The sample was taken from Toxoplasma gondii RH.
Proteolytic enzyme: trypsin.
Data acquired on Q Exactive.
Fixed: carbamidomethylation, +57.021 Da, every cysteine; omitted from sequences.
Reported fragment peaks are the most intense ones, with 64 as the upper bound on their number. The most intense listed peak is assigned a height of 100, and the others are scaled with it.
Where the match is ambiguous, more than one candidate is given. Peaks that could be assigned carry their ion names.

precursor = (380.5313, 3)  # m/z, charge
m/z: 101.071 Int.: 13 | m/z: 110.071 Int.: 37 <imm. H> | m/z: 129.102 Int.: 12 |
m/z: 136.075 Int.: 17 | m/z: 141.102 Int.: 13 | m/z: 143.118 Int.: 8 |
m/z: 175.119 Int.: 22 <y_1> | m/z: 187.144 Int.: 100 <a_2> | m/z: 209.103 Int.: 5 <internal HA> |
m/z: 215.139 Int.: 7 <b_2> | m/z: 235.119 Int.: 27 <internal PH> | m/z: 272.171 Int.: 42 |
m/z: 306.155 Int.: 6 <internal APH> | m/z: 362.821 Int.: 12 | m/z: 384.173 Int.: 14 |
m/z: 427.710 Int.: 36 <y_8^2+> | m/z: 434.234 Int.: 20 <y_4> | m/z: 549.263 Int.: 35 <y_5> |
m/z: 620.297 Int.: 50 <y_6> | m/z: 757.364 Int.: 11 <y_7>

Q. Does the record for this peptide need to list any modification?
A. Yes (deamidation on N7).

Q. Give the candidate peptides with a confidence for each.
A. TLAPHAN[+0.9840]STAR - 0.99

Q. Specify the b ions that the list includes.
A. b2.

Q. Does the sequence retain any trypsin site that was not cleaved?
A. The peptide contains none.

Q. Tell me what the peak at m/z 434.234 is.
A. m/z 434.234 is labelled y_4, which refers to the last 4 residues (STAR), charge 1+.

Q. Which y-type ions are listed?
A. y1, y4, y5, y6, y7 and y8.